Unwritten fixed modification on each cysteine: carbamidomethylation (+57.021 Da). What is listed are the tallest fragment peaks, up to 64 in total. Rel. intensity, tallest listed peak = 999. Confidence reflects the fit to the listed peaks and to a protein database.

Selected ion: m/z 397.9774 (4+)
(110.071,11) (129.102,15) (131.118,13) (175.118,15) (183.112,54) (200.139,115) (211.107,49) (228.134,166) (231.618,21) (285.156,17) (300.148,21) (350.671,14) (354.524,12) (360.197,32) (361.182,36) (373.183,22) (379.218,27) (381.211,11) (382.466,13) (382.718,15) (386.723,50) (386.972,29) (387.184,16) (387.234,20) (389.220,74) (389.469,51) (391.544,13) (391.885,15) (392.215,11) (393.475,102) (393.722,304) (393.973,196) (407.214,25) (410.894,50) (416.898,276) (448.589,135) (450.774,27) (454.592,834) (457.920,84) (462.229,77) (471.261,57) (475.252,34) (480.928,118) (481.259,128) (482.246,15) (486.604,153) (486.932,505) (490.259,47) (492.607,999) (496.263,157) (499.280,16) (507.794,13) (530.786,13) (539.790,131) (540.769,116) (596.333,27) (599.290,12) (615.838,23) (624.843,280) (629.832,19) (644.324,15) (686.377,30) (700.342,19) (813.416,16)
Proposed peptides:
1) LNLGIHKITHTGER (secure, 99%)
Modifications: none | Molecular formula: C69H117N23O20 | Theoretical neutral mass: 1587.8845 Da | Matched intensity: 65% | Cleavages seen: 12 of 13 | Order not shown by the fragments: G12-E13
Annotated peaks:
(110.071,11) [imm H] (129.102,15) [unassigned] (131.118,13) [unassigned] (175.118,15) [y1] (183.112,54) [unassigned] (200.139,115) [a2] (211.107,49) [b2-NH3] (228.134,166) [b2] (231.618,21) [y4²⁺] (285.156,17) [NLG internal] (300.148,21) [y5²⁺] (350.671,14) [y6²⁺] (354.524,12) [unassigned] (360.197,32) [y9³⁺] (361.182,36) [y3] (373.183,22) [unassigned] (379.218,27) [unassigned] (381.211,11) [b4-NH3] (382.466,13) [unassigned] (382.718,15) [unassigned] (386.723,50) [unassigned] (386.972,29) [unassigned] (387.184,16) [unassigned] (387.234,20) [unassigned] (389.220,74) [unassigned] (389.469,51) [unassigned] (391.544,13) [unassigned] (391.885,15) [unassigned] (392.215,11) [unassigned] (393.475,102) [precursor-H2O⁴⁺] (393.722,304) [precursor-NH3⁴⁺] (393.973,196) [precursor-NH3⁴⁺+i] (407.214,25) [y7²⁺] (410.894,50) [unassigned] (416.898,276) [y11³⁺] (448.589,135) [unassigned] (450.774,27) [unassigned] (454.592,834) [y12³⁺] (457.920,84) [unassigned] (462.229,77) [y4] (471.261,57) [y8²⁺] (475.252,34) [unassigned] (480.928,118) [unassigned] (481.259,128) [unassigned] (482.246,15) [unassigned] (486.604,153) [unassigned] (486.932,505) [unassigned] (490.259,47) [unassigned] (492.607,999) [y13³⁺] (496.263,157) [unassigned] (499.280,16) [unassigned] (507.794,13) [unassigned] (530.786,13) [y9-H2O²⁺] (539.790,131) [y9²⁺] (540.769,116) [unassigned] (596.333,27) [y10²⁺] (599.290,12) [y5] (615.838,23) [y11-H2O²⁺] (624.843,280) [y11²⁺] (629.832,19) [unassigned] (644.324,15) [unassigned] (686.377,30) [unassigned] (700.342,19) [y6] (813.416,16) [y7]

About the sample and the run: Sample details: run type: standard. Which fragmentation method? HCD. Material: synthetic peptides.